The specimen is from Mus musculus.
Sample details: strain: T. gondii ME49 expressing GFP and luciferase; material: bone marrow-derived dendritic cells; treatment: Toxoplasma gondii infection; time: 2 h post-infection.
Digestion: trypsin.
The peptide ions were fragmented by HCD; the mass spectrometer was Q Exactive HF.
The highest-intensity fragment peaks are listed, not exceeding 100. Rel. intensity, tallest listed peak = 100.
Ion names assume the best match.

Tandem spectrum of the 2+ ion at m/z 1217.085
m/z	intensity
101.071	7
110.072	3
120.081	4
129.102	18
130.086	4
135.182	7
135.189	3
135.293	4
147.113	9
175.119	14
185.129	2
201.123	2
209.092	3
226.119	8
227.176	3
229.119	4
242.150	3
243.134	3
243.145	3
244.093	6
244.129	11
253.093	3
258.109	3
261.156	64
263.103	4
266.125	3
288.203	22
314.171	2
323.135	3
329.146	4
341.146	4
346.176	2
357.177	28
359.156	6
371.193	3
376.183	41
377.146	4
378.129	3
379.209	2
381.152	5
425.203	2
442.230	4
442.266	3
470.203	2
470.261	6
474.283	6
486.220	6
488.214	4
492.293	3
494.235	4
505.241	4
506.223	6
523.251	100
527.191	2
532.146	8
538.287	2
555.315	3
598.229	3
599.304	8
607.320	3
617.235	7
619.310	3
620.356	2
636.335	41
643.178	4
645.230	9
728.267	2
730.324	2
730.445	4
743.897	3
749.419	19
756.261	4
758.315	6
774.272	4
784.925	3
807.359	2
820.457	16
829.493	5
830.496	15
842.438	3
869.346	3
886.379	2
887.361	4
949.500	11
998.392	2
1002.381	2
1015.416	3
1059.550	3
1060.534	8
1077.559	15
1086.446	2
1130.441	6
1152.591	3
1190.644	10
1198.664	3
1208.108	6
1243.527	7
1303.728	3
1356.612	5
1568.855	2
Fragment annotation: 147.113 [y(1) +K], 261.156 [y(2) +N], 376.183 [y(3) +D], 523.251 [y(4) +F], 636.335 [y(5) +I], 749.419 [y(6) +L], 820.457 [y(7) +A], 949.500 [y(8) +E], 1077.559 [y(9) +Q], 1190.644 [y(10) +I], 1303.728 [y(11) +L], 1568.855 [y(13) +HQ], 784.925 [y(13) 2+], 842.438 [y(14) 2+ +D], 229.119 [b(2) +ID], 357.177 [b(3) +Q], 470.261 [b(4) +L], 599.304 [b(5) +E], 1002.381 [b(8) +C[Trioxidation]DH], 1130.441 [b(9) +Q], 1243.527 [b(10) +L], 1356.612 [b(11) +I], 807.359 [b(13) 2+ +QE], 129.102 [y(1)-H2O], 130.086 [y(1)-NH3], 243.145 [y(2)-H2O], 244.129 [y(2)-NH3], 359.156 [y(3)-NH3], 505.241 [y(4)-H2O], 506.223 [y(4)-NH3], 619.310 [y(5)-NH3], 1059.550 [y(9)-H2O], 1060.534 [y(9)-NH3], 201.123 [a(2)], 442.266 [a(4)], 185.129 [internal AL], 227.176 [internal LI], 242.150 [internal QL], 243.134 [internal LE], 244.093 [internal DQ], 253.093 [internal DH], 258.109 [internal QE], 263.103 [internal FD], 266.125 [internal HQ], 314.171 [internal EAL], 329.146 [internal QEA], 371.193 [internal QLE], 377.146 [internal FDN], 379.209 [internal HQL], 381.152 [internal DHQ], 442.230 [internal IQEA], 486.220 [internal DQLE], 492.293 [internal HQLI], 494.235 [internal DHQL], 532.146 [internal C[Trioxidation]DHQ], 101.071 [immonium Q], 110.072 [immonium H], 120.081 [immonium F]
Suggested sequence: IDQLEC[Trioxidation]DHQLIQEALIFDNK, probable
Intensity explained: 74%
Backbone bonds with an ion: 18 of 19
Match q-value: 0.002
Protein match: Alpha-actinin-1 (Actn1, Q7TPR4)
Order taken from the database: I1-D2